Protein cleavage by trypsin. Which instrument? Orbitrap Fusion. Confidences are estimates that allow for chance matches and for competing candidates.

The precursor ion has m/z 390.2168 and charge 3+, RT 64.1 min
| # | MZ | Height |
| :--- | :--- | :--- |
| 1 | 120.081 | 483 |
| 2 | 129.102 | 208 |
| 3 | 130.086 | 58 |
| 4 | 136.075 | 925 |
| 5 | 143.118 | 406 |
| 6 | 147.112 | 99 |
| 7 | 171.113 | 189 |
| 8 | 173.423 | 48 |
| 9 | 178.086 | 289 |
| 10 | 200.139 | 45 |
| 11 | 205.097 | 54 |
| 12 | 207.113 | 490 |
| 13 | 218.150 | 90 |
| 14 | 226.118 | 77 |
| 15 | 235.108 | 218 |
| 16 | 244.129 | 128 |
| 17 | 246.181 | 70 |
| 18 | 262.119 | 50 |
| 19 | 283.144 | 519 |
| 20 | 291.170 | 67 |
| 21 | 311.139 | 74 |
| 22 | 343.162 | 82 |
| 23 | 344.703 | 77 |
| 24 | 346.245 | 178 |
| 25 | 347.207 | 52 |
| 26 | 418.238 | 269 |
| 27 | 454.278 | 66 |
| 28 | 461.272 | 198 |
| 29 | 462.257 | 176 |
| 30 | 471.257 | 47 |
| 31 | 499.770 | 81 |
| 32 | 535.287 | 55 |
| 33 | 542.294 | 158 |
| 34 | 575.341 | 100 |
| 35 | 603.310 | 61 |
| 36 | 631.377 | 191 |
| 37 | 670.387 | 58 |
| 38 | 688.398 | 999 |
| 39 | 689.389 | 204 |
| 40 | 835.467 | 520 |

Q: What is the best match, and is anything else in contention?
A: VAYFGGIDKAK (secure)

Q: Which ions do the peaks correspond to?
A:
147.112,y1
218.150,y2
346.245,y3
461.272,y4
631.377,y6
688.398,y7
344.703,y7^2
835.467,y8
418.238,y8^2
499.770,y9^2
535.287,y10^2
171.113,b2
129.102,y1-H2O
130.086,y1-NH3
200.139,y2-H2O
670.387,y7-H2O
143.118,a2
205.097,internal FG
207.113,internal AY-CO
235.108,internal AY
244.129,internal DK
262.119,internal FGG
283.144,internal YF-CO
311.139,internal YF
343.162,internal GGID
120.081,imm. F
136.075,imm. Y

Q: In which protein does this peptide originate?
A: 3-hydroxyacyl-[acyl-carrier-protein] dehydratase FabZ (fabZ, A0ABV2G153, Enterocloster citroniae), residues 83 to 93 (shared; other genes: 1).

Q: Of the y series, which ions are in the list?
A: y1, y2, y3, y4, y6, y7, y8, y9 and y10.

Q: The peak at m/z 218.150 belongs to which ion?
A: m/z 218.150 is identified as y2, representing the last 2 residues (AK), charge 1+.

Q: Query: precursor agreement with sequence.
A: The expected m/z is 390.2169, making the error -0.2 ppm.